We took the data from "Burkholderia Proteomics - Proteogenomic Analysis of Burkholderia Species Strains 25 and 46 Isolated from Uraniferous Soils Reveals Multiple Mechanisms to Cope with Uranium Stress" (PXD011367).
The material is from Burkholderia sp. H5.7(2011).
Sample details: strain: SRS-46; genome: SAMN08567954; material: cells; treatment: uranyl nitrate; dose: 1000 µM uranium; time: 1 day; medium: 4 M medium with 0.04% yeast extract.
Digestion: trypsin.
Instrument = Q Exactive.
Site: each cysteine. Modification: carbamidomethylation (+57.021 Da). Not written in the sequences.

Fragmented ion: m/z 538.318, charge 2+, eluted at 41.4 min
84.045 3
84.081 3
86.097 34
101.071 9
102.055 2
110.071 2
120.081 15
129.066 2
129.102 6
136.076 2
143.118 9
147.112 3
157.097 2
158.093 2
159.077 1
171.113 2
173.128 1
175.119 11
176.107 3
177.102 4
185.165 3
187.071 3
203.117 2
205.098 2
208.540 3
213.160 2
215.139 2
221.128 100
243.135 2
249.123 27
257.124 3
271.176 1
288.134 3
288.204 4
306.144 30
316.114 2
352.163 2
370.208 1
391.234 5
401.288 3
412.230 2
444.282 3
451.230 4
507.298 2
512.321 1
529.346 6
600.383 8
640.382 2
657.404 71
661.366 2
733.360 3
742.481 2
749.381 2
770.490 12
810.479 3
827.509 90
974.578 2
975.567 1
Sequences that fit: {"TFGIGAQILR": 0.99}
Molecular formula: C49H82N14O13; Calculated monoisotopic mass: 1074.6186 Da; Bonds covered: 9 of 9
Peak labels: imm(Q-NH3) = 84.045; imm(L/I) = 86.097; imm(Q) = 101.071; imm(F) = 120.081; internal GA = 129.066; internal GI-CO = 143.118; y1-NH3 = 158.093; internal GI = 171.113; y1 = 175.119; internal FG-CO = 177.102; internal FG = 205.098; a2 = 221.128; b2 = 249.123; internal GAQ = 257.124; y2-NH3 = 271.176; b3-H2O = 288.134; y2 = 288.204; b3 = 306.144; internal IGAQ = 370.208; y3 = 401.288; y4-NH3 = 512.321; y4 = 529.346; y5 = 600.383; y6-NH3 = 640.382; y6 = 657.404; y7 = 770.490; y8-NH3 = 810.479; y8 = 827.509; y9 = 974.578